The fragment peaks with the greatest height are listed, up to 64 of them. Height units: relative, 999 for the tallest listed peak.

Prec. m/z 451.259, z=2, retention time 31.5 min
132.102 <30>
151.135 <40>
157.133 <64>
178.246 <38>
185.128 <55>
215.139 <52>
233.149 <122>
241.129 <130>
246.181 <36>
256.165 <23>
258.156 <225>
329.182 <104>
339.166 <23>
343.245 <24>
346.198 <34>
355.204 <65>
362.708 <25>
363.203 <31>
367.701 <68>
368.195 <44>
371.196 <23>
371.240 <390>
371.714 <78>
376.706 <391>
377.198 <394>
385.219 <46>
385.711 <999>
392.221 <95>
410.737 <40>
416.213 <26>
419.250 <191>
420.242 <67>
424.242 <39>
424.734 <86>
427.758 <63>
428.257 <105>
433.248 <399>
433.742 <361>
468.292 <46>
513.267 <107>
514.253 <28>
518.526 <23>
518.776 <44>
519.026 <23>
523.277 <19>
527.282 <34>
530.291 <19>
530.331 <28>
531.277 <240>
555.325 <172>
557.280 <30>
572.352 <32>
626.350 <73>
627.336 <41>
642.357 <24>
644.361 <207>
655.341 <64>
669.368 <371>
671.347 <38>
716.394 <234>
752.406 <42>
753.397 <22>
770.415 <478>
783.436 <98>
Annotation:
- 132.102: y1
- 215.139: y2-H2O
- 233.149: y2
- 241.129: b2-NH3
- 258.156: b2
- 329.182: y3-H2O
- 343.245: a3
- 371.240: b3
- 376.706: b7-H2O²⁺
- 377.198: b7-NH3²⁺
- 385.711: b7²⁺
- 392.221: y7-NH3²⁺
- 416.213: y4-H2O
- 468.292: b4
- 513.267: y5-H2O
- 514.253: y5-NH3
- 531.277: y5
- 555.325: b5
- 626.350: y6-H2O
- 627.336: y6-NH3
- 644.361: y6
- 669.368: b6
- 752.406: b7-H2O
- 770.415: b7
- 783.436: y7-NH3
Best match: TRLPSNTL [firm, 99%]
PTMs: none | Cleavages seen: 6 of 7 | Species: Homo sapiens | Order not fixed by the main ion series: T1-R2

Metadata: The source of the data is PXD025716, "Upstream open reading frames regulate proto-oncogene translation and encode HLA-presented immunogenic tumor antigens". The sample was prepared from Homo sapiens. The sample: material: CD34-enriched hematopoietic progenitor cells from mobilized blood; clinical group: benign (no hematological malignancy); extract: HLA class I peptides (W6/32 immunoaffinity); method: nano-LC-MS/MS, Orbitrap Fusion Lumos, CID, positive. No enzymatic digestion preceded the measurement of these peptides. The method of fragmentation was CID.